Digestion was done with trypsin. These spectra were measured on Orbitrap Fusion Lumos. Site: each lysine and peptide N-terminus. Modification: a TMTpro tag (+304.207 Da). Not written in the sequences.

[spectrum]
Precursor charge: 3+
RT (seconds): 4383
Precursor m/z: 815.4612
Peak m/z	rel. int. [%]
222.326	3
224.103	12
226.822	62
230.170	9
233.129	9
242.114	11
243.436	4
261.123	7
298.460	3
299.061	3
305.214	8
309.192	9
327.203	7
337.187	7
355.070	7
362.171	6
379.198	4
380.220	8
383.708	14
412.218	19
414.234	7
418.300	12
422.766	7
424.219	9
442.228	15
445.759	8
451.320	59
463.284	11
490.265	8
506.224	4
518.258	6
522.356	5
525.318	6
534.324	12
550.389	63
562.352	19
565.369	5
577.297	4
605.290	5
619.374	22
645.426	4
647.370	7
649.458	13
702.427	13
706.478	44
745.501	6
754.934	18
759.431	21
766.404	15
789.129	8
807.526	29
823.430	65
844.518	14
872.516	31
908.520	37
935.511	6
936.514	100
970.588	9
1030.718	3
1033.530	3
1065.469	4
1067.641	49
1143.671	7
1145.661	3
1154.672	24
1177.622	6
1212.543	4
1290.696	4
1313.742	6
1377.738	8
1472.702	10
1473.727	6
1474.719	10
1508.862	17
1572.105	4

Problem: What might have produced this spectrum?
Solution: GTVGM(+15.99)GIPGSISPYTGVVK (prob. 99%)

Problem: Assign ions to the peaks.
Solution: {"936.514": "b7", "823.430": "b6", "550.389": "y2", "451.320": "y1", "1067.641": "y7", "706.478": "y4", "908.520": "a7", "872.516": "b7-CH4SO", "807.526": "y5", "1154.672": "y8", "619.374": "b4", "759.431": "b6-CH4SO", "562.352": "b3", "754.934": "y12 2+", "1508.862": "y12", "766.404": "b5", "442.228": "PGSIS internal", "649.458": "y3", "534.324": "y7 2+", "224.103": "PGS-H2O internal", "242.114": "PGS internal", "463.284": "b2", "233.129": "PY-CO internal", "970.588": "y6", "1377.738": "b12", "305.214": "cleaved tag", "261.123": "PY internal", "1177.622": "b10", "518.258": "PYTGV internal", "362.171": "PYT internal", "525.318": "y7-H2O 2+", "1313.742": "b12-CH4SO", "1290.696": "b11"}